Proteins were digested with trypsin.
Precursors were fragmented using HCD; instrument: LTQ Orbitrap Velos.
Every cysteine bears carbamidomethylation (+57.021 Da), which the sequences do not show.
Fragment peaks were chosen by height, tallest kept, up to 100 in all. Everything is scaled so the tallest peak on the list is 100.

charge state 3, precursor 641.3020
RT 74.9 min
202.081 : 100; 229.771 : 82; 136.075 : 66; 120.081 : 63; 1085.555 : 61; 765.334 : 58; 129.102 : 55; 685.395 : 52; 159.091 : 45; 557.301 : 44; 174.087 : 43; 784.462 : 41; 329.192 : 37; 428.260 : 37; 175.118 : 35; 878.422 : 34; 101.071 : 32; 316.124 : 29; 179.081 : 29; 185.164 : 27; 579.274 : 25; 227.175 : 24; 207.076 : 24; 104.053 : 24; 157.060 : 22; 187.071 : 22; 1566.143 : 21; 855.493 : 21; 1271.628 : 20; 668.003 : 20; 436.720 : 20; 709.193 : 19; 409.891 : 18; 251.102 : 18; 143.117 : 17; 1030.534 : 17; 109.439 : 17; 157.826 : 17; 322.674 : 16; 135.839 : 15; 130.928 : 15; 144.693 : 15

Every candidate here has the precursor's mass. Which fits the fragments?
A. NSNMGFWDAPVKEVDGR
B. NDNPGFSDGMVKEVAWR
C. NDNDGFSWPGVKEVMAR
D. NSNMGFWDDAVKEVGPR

NSNMGFWDDAVKEVGPR, choice D. Matched b and y ions: 6 for A, 1 for B, 1 for C and 11 for D.

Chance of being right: 99%
Peak assignments: M immonium (104.053); F immonium (120.081); W immonium (159.091); a2 (174.087); y1 (175.118); int(DA) (187.071); b2 (202.081); b3 (316.124); y3 (329.192); y4 (428.260); y5 (557.301); y6 (685.395); y7 (784.462); y8 (855.493); y10 (1085.555); y11 (1271.628)